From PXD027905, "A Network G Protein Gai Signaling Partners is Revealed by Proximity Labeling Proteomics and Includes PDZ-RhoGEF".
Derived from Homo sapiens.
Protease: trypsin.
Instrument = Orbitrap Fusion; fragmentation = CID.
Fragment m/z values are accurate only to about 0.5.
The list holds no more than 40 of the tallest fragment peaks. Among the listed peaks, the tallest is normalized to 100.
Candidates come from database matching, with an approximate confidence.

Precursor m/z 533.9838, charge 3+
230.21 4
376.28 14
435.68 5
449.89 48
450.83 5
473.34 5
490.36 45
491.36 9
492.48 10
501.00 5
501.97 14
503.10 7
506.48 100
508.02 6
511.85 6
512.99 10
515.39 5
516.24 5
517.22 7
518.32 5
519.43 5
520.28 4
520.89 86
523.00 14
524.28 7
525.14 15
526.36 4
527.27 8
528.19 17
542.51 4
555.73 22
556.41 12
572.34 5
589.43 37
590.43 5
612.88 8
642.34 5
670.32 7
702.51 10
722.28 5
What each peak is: 376.28 is y1, 449.89 is b5^2+, 473.34 is y2-NH3, 490.36 is y2, 491.36 is y2 iso1, 506.48 is b6^2+, 528.19 is p-H2O^3+, 555.73 is b7^2+, 589.43 is y3, 590.43 is y3 iso1, 612.88 is b8^2+, 642.34 is b3, 702.51 is y4
Likeliest peptide: [TMT6plex]-HFQQQLVNK[TMT6plex] [99%]
Chemical formula: C67[13C]8H120N18[15N]2O18 | Calculated mass: 1598.9299 Da | Bonds covered: 5 of 8 | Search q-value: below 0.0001 | Protein match: FAST kinase domain-containing protein 1, mitochondrial (FASTKD1, Q53R41) | Location: 207-215 | Taxon: Homo sapiens | Observed mass: 1598.930 Da | Order not fixed by the main ion series: H1-Q3